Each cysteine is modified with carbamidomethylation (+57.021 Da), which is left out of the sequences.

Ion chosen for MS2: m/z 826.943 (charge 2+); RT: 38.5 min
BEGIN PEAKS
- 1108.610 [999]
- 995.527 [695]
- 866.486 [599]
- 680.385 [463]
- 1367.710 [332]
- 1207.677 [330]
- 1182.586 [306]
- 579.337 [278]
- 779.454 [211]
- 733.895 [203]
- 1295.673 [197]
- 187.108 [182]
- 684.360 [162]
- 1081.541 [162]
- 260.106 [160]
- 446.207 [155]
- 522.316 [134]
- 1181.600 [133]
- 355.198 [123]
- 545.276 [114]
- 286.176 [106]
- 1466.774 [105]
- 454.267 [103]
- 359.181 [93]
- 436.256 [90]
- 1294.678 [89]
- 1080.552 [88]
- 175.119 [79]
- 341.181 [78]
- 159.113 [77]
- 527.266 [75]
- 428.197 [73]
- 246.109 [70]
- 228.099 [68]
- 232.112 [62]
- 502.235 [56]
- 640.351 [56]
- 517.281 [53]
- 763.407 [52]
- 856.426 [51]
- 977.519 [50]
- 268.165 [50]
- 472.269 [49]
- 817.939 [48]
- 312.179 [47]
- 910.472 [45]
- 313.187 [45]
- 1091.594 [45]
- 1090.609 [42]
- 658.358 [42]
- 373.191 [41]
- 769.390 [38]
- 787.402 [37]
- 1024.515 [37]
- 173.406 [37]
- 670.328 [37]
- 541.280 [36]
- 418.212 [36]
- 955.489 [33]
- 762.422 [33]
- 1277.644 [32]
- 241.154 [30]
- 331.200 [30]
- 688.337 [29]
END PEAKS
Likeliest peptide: SVVCVLESVTGPLHR
Conf.: near certain, 99%
Mods: only the fixed ones
Theoretical neutral mass: 1651.8716 Da
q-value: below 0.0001
Residues the ladder does not order: S1-V2, P12-L13
Identified fragments: 159.113 [a(2)], 175.119 [y(1)], 187.108 [b(2)], 232.112 [int VC-28], 260.106 [int VC], 268.165 [b(3)-18], 286.176 [b(3)], 312.179 [y(2)], 355.198 [int VTGP], 373.191 [int CVL], 418.212 [a(4)], 428.197 [b(4)-18], 446.207 [b(4)], 502.235 [int CVLE], 517.281 [a(5)], 522.316 [y(4)], 527.266 [b(5)-18], 545.276 [b(5)], 579.337 [y(5)], 640.351 [b(6)-18], 658.358 [b(6)], 680.385 [y(6)], 684.360 [y(12)^2], 733.895 [y(13)^2], 762.422 [y(7)-17], 769.390 [b(7)-18], 779.454 [y(7)], 787.402 [b(7)], 817.939 [precursor-18^2], 856.426 [b(8)-18], 866.486 [y(8)], 955.489 [b(9)-18], 977.519 [y(9)-18], 995.527 [y(9)], 1090.609 [y(10)-18], 1091.594 [y(10)-17], 1108.610 [y(10)], 1207.677 [y(11)], 1367.710 [y(12)], 1466.774 [y(13)]
Likely interfering peptide: TGSILTGNFAMATQIK (2+), giving 246.109 [b(3)], 1080.552 [y(10)], 1181.600 [y(11)], 1294.678 [y(12)]

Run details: The biological source of the sample is Ferrimicrobium acidiphilum DSM 19497. Protease used: trypsin. Spectra from Orbitrap Fusion, fragmentation method HCD.